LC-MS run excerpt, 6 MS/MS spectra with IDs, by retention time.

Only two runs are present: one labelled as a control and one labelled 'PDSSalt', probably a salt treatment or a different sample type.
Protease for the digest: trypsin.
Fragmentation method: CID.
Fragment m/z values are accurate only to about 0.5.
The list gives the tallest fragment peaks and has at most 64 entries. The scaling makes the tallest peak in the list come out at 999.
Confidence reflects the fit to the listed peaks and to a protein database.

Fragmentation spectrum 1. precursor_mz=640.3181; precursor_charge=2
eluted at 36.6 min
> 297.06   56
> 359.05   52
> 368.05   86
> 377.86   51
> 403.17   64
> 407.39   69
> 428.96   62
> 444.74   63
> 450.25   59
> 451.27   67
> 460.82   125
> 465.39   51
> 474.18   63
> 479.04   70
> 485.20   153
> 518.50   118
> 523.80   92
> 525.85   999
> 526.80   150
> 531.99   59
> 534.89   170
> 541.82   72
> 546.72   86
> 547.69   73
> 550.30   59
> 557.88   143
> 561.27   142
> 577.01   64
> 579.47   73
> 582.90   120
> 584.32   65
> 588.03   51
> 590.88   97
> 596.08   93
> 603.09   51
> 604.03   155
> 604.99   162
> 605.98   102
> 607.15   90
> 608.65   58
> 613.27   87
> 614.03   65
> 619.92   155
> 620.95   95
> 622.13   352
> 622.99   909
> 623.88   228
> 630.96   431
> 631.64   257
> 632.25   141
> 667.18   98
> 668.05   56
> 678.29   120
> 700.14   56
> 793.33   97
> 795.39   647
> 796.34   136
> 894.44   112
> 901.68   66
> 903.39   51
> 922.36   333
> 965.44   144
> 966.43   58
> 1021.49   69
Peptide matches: {"EGQAVYASADLR": "99%"}
Modifications: none
Elemental formula: C54H86N16O20
Backbone bonds with an ion: 6 of 11
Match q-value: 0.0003
Residues the ladder does not order: E1-Q3, S8-A9, D10-R12
Explained peaks: 297.06 b3-H2O+; 368.05 b4-H2O+; 403.17 y3+; 485.20 b5+; 561.27 y5+; 630.96 p-H2O++; 632.25 y6+; 795.39 y7+; 796.34 y7+ isotope; 894.44 y8+; 965.44 y9+; 966.43 y9+ isotope

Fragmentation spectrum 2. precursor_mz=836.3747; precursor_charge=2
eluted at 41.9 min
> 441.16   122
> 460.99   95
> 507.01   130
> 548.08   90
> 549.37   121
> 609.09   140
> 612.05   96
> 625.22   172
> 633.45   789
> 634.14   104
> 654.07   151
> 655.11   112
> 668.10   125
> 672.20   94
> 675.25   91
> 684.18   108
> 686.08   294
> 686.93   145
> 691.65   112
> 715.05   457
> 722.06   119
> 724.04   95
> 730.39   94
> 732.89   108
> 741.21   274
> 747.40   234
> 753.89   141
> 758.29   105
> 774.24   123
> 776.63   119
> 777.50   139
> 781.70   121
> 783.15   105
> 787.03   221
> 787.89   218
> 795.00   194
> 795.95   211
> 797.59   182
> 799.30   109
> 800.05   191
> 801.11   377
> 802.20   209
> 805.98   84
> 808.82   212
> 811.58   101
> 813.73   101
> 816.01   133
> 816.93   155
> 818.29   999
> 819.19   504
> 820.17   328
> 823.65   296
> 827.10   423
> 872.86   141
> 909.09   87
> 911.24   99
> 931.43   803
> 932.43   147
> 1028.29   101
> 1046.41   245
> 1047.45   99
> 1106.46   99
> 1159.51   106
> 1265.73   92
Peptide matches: {"NEGPEVDPSAVTDDAR": "90%"}
Modifications: none
Elemental formula: C67H106N20O30
Backbone bonds with an ion: 4 of 15
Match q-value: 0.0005
Residues the ladder does not order: N1-E2, G3-V6, P8-S9, A10-R16
Explained peaks: 609.09 b6-NH3+; 715.05 y14++; 741.21 b7+; 747.40 y7+; 827.10 p-H2O++; 931.43 y9+; 932.43 y9+ isotope; 1046.41 y10+; 1047.45 y10+ isotope

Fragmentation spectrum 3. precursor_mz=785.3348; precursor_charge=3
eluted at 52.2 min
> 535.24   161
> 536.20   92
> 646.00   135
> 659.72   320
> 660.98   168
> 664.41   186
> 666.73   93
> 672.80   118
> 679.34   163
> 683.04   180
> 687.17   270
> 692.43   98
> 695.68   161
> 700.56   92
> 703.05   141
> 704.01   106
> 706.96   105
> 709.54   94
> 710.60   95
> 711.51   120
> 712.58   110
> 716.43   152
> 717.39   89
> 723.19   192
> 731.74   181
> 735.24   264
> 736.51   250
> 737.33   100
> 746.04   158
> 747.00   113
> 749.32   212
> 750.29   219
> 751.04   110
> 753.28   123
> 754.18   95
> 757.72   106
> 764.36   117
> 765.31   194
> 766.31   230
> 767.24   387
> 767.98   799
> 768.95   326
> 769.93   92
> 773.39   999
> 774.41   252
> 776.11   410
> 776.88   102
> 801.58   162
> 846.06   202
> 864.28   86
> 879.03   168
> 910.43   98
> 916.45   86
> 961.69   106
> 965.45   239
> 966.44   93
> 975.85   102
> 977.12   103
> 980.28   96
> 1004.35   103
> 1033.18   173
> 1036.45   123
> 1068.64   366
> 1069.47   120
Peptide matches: {"AEANSDAMDVENAATEAETGTEK": "90%"}
Modifications: none
Elemental formula: C92H148N26O44S
Backbone bonds with an ion: 6 of 22
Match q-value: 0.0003
Residues the ladder does not order: A1-V10, E11-A13, E16-A17, T19-K23
Explained peaks: 535.24 y5+; 659.72 b13++; 664.41 y6+; 746.04 b15++; 773.39 b8-NH3+; 774.41 b8-NH3+ isotope; 846.06 b17++; 864.28 y8+; 910.43 b18++; 965.45 y9+; 966.44 y9+ isotope; 1004.35 b10+; 1036.45 y10+

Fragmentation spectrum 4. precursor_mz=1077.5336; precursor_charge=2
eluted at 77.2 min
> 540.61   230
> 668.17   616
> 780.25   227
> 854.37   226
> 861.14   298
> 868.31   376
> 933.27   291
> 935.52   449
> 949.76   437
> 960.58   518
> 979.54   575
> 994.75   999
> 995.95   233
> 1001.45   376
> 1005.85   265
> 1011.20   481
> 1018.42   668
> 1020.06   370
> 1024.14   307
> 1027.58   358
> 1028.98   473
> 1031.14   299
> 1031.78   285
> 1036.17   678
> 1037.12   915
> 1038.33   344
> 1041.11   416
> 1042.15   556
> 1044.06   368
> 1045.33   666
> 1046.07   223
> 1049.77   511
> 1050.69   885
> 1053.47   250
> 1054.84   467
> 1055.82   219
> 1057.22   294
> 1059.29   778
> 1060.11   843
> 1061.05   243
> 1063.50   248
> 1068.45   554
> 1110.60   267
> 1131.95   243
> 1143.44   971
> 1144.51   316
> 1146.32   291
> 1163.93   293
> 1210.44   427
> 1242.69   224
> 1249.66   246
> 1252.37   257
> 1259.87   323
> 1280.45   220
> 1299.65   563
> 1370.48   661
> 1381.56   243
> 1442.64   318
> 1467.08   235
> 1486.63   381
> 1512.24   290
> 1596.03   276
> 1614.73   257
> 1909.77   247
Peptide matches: {"VIDNVQADGVVNYVAGDMFK": "90%"}
Modifications: none
Elemental formula: C95H148N24O31S
Backbone bonds with an ion: 6 of 19
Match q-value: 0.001
Residues the ladder does not order: V1-D8, N12-V14, A15-G16, D17-K20
Explained peaks: 668.17 y6+; 1068.45 p-H2O++; 1110.60 b11+; 1143.44 y10+; 1144.51 y10+ isotope; 1242.69 y11+; 1299.65 y12+; 1486.63 b14+; 1614.73 b16+

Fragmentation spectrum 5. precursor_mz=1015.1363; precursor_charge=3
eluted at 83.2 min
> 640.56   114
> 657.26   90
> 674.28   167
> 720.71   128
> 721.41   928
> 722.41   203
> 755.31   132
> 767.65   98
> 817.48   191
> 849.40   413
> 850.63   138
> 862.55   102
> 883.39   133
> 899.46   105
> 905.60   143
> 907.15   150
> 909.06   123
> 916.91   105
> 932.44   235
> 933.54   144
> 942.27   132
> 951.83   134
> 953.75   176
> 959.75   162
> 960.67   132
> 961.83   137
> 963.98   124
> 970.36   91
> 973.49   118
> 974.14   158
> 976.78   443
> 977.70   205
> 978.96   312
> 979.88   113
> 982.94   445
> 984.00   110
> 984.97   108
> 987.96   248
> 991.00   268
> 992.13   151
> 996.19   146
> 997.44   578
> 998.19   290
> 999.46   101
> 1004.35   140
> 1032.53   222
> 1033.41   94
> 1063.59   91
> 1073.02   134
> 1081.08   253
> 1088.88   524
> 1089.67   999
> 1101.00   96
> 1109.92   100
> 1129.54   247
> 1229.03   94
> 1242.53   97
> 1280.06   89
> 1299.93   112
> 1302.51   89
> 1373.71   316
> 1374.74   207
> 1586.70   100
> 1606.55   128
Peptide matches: {"AAPGGGGATDAGPEDSFFEM(+15.99)VTLQPGGVYTK": "90%"}
Modifications: oxidation on M20
Elemental formula: C133H199N33O47S
Backbone bonds with an ion: 5 of 30
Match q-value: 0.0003
Residues the ladder does not order: A1-D10, A11-G12, P13-V21, T22-L23, P25-K31
Explained peaks: 721.41 y7+; 722.41 y7+ isotope; 755.31 b10+; 849.40 y8+; 883.39 b12+; 991.00 b21++; 1032.53 y18++ or b22-H2O++; 1063.59 y10+; 1081.08 y19++; 1088.88 b23-H2O++

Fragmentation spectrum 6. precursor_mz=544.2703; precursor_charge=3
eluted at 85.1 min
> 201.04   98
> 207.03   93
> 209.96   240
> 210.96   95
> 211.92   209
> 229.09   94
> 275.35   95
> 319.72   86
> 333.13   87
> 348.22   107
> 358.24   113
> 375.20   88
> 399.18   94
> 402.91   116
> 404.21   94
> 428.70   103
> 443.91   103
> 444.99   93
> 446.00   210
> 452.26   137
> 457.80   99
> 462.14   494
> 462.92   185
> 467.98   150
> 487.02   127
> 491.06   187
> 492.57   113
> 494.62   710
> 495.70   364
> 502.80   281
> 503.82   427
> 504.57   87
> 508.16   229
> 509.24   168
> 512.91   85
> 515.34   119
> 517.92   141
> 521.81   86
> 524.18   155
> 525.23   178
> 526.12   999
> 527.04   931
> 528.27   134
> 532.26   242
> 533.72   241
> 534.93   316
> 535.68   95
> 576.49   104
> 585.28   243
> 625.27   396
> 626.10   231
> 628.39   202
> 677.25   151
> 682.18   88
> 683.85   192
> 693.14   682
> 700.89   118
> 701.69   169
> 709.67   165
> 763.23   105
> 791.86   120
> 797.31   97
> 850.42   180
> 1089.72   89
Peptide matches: {"DLEEYIATAYSSIR": "99%"}
Modifications: none
Elemental formula: C72H111N17O26
Backbone bonds with an ion: 7 of 13
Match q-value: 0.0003
Residues the ladder does not order: D1-L2, Y5-I6, T8-A9, S12-R14
Explained peaks: 201.04 a2+; 229.09 b2+; 358.24 b3+ or y3-NH3+; 375.20 y3+; 399.18 y7++; 462.14 y4+; 487.02 b4+; 494.62 b9-H2O++; 503.82 b9++; 576.49 b10-H2O++; 585.28 b10++; 625.27 y5+; 763.23 b6+; 797.31 y7+